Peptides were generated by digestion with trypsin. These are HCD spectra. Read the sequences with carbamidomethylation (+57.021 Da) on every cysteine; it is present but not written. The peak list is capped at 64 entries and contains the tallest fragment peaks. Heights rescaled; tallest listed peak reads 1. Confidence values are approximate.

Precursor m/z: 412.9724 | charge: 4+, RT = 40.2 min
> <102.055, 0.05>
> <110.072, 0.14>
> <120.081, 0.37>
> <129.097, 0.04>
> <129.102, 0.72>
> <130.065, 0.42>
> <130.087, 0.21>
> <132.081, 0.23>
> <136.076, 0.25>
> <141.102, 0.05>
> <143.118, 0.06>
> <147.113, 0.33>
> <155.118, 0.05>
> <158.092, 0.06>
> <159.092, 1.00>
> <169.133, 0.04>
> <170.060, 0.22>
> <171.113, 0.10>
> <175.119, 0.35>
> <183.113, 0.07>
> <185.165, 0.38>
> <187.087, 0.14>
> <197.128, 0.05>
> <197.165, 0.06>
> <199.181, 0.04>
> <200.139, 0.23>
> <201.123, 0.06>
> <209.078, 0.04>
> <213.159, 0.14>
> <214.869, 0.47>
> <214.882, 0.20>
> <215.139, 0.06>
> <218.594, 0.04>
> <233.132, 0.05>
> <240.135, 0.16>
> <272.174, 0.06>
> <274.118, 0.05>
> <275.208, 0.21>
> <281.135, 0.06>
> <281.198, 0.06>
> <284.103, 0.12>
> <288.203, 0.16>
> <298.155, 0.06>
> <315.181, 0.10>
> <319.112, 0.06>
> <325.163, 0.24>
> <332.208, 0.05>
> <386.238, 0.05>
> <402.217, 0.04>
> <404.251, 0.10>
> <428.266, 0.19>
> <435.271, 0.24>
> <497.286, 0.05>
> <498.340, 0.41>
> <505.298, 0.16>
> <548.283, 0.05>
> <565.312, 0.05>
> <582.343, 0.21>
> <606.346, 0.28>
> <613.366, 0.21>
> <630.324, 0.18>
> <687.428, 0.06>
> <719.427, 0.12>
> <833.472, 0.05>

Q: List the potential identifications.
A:
1. KWISDWNLTTEKK - almost certain

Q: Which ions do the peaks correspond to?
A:
ion	m/z
Imm-E	102.055
y1-H2O	129.102
y1-NH3	130.087
y1	147.113
b2^2	158.092
Imm-W	159.092
y2	275.208
b2-NH3	298.155
b2	315.181
y3-H2O	386.238
y3	404.251
b3	428.266
b4-H2O	497.286
y4	505.298
y5	606.346
b5	630.324
y6	719.427
y7	833.472

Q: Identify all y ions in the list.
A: y1, y2, y3, y4, y5, y6 and y7.

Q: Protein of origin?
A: Eukaryotic translation initiation factor 3 subunit M (EIF3M, Q7L2H7, Homo sapiens), residues 149 to 161.